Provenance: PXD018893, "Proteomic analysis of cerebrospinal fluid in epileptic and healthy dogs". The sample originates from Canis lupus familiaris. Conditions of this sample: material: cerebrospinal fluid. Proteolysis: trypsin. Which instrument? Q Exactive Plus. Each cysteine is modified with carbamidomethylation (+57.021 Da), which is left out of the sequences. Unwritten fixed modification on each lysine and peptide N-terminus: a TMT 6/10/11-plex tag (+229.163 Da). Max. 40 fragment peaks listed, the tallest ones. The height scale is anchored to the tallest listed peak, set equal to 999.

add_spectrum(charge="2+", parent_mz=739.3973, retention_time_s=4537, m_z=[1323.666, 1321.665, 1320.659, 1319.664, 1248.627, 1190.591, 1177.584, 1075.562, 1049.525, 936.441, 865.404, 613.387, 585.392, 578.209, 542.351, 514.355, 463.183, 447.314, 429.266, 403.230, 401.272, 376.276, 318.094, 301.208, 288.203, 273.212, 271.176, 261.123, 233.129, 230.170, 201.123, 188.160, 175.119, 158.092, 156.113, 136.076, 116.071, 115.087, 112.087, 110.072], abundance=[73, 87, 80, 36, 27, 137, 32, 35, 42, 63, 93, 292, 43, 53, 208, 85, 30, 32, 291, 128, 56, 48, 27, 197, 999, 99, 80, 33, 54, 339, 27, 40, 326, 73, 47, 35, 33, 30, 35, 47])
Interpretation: AQLAPYSDDLR (secure)
Theoretical neutral mass: 1476.7775 Da
Precursor error: +1.7 ppm
Intensity explained: 86%
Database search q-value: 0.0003
From protein: Apolipoprotein A-I (APOA1, P02648)
Precursor neutral mass: 1476.780 Da
Order not shown by the fragments: P5-D8
Marked peaks: 112.087 imm. R-NH3 | 136.076 imm. Y | 158.092 y1-NH3 | 175.119 y1 | 230.170 cleaved tag | 233.129 internal PY-CO | 261.123 internal PY | 271.176 y2-NH3 | 273.212 a1 | 288.203 y2 | 301.208 b1 | 318.094 internal SDD | 401.272 a2 | 403.230 y3 | 429.266 b2 | 463.183 internal PYSD | 514.355 a3 | 542.351 b3 | 578.209 internal PYSDD | 585.392 a4 | 613.387 b4 | 865.404 y7 | 936.441 y8 | 1049.525 y9 | 1075.562 b8 | 1177.584 y10 | 1190.591 b9